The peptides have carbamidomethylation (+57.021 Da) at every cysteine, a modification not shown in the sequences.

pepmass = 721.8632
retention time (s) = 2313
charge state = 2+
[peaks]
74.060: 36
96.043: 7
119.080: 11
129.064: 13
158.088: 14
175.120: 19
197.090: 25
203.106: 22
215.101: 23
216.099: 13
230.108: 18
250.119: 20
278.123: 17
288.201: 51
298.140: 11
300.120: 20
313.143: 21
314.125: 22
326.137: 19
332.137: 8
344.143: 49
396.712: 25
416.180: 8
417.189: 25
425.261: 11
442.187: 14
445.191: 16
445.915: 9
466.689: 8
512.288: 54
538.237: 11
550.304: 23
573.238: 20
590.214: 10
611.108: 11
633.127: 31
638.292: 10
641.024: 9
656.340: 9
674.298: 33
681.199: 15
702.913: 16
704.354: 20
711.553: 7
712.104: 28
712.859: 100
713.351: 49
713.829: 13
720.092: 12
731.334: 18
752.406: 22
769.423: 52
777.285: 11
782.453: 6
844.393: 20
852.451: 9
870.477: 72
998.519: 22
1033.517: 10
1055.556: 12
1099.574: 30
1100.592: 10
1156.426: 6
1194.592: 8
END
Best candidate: (ac)-ATETQTGLSSHIR
Certainty: 0.99
PTMs: acetylation on the N-terminus
Calculated monoisotopic mass: 1441.7161 Da
Precursor mass error: -3.0 ppm
Matched intensity: 58%
Bonds covered: 11 of 12
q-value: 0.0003
Protein match: Uncharacterized protein (HFX_0389, I3R1L5)
Location: 2-14
Organism: Haloferax mediterranei
Marked peaks: 175.120 [y1+]; 288.201 [y2+]; 425.261 [y3+]; 512.288 [y4+]; 769.423 [y7+]; 870.477 [y8+]; 998.519 [y9+]; 1099.574 [y10+]; 550.304 [y10++]; 215.101 [b2+]; 344.143 [b3+]; 445.191 [b4+]; 573.238 [b5+]; 674.298 [b6+]; 731.334 [b7+]; 844.393 [b8+]; 752.406 [y7-NH3+]; 852.451 [y8-H2O+]; 656.340 [y12-H2O++]; 197.090 [b2-H2O+]; 326.137 [b3-H2O+]; 712.859 [precursor-H2O++]; 713.351 [precursor-NH3++]; 74.060 [immonium T]

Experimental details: The sample originates from Haloferax mediterranei ATCC 33500. The study characterises the membrane proteome of the haloarchaeon Haloferax mediterranei grown anaerobically with nitrate (denitrifying conditions). Membranes were solubilised with Triton X-100 into micelles, which were enriched for denitrification enzymes by two anion-exchange chromatography steps, and the crude extract and eluates were analysed by LC-MS/MS. Recorded for this sample: strain: R-4 (ATCC 33500); material: membrane fraction (detergent micelles); genotype: wild type; treatment: anaerobic with 50 mM nitrate (denitrifying); time: 6 days anaerobic incubation; medium: 20% salt water with 0.5% yeast extract; extract: Triton X-100 solubilised membrane proteins; method: reversed-phase peptide LC, positive ESI QTOF, Auto MS/MS. Enzyme used for proteolysis: trypsin. For these spectra the fragmentation method was CID.